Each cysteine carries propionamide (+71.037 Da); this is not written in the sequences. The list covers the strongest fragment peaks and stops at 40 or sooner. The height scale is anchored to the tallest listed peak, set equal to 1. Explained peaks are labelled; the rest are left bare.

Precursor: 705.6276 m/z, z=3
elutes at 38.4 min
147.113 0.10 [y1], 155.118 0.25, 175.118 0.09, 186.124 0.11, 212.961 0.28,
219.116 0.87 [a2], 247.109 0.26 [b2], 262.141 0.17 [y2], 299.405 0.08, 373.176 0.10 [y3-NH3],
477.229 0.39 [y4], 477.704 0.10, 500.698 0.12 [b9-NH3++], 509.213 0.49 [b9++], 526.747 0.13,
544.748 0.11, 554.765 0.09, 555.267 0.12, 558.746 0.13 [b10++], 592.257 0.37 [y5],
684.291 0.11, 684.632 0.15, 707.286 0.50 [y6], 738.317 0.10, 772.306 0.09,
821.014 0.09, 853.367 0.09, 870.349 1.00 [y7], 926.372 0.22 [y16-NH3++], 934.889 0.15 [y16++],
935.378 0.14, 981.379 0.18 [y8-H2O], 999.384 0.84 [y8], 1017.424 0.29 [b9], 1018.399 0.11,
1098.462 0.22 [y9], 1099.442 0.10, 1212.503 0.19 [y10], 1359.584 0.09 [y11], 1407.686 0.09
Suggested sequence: M(ox)VNNGHSFNVEYDDSQDK, probability 99%
Modifications: oxidation on M1; Formula: C87H127N25O35S; Precursor mass error: -1.8 ppm; Share of listed intensity explained: 73%; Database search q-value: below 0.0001; Protein match: Carbonic anhydrase 2 (CA2, P00921); Species: Bos taurus; Measured neutral mass: 2113.861 Da; Order not fixed by the main ion series: M1-V2, N3-S7, S15-Q16

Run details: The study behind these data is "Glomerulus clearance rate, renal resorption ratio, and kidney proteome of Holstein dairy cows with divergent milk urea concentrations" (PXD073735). The sample derives from Bos taurus. Sample details: strain: German Holstein; material: kidney cortex and medulla; medium: total mixed ration, 15% crude protein. Digestion enzyme: trypsin. Note that the instrument was Q Exactive HF.